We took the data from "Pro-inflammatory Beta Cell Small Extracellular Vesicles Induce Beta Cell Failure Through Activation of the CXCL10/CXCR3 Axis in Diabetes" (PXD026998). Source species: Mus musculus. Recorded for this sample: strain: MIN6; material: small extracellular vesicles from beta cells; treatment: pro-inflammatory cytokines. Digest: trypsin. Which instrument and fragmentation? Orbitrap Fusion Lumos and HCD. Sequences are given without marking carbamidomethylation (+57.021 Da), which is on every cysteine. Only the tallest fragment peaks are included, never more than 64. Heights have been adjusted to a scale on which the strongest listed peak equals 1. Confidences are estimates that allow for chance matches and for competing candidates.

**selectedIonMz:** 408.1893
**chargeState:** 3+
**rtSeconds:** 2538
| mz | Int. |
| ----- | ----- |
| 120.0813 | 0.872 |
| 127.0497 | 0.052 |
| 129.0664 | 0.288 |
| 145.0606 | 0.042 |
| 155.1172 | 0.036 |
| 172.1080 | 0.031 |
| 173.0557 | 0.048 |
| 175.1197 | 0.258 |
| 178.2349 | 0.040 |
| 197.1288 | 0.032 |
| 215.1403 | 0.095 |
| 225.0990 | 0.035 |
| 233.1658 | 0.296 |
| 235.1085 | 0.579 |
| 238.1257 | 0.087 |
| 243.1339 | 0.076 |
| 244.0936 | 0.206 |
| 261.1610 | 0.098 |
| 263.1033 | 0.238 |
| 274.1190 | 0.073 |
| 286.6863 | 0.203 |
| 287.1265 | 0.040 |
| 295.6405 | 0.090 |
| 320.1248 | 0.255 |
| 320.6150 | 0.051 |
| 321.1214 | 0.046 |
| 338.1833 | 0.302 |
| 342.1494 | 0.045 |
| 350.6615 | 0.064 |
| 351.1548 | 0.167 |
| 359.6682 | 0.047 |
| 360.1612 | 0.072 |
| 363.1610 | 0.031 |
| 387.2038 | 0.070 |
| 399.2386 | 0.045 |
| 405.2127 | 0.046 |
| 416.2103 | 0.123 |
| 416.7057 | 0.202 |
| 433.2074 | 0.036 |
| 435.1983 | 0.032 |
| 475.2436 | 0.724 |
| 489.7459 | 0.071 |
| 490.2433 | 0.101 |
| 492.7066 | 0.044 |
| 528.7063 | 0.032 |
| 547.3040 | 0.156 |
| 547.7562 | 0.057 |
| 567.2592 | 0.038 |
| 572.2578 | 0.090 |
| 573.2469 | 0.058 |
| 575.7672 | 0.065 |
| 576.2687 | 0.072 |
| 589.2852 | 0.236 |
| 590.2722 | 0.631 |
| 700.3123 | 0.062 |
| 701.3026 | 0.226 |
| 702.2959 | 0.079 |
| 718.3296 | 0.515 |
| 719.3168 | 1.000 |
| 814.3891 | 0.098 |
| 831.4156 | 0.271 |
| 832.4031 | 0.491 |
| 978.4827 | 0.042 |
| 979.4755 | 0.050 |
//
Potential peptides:
* AGDFLEN(deam)HYR, firm
Modifications: deamidation on N7 | Monoisotopic mass: 1221.5415 Da | Intensity explained: 75% | Bond coverage: 9 of 9 | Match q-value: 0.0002 | Protein match: Complement C3 (C3, Q2UVX4) | Position in protein: 1171-1180 | Protein's organism: Bos taurus | Neutral mass: 1221.546 Da | Stretches of unproven order: none
Ions assigned: y1 at 175.1197; y2 at 338.1833; y3 at 475.2436; y3 2+ at 238.1257; y4 at 590.2722; y4 2+ at 295.6405; y5 at 719.3168; y5 2+ at 360.1612; y6 at 832.4031; y6 2+ at 416.7057; y7 at 979.4755; y7 2+ at 490.2433; y8 2+ at 547.7562; y9 2+ at 576.2687; b2 at 129.0664; b3 at 244.0936; y4-H2O at 572.2578; y4-NH3 at 573.2469; y4-NH3 2+ at 287.1265; y5-H2O at 701.3026; y5-NH3 at 702.2959; y5-H2O 2+ at 351.1548; y6-H2O at 814.3891; y9-H2O 2+ at 567.2592; internal-GD-CO at 145.0606; internal-GD at 173.0557; internal-LE-CO at 215.1403; internal-FL-CO at 233.1658; internal-DF-CO at 235.1085; internal-LE at 243.1339; internal-FL at 261.1610; internal-DF at 263.1033; internal-GDF at 320.1248; F immonium at 120.0813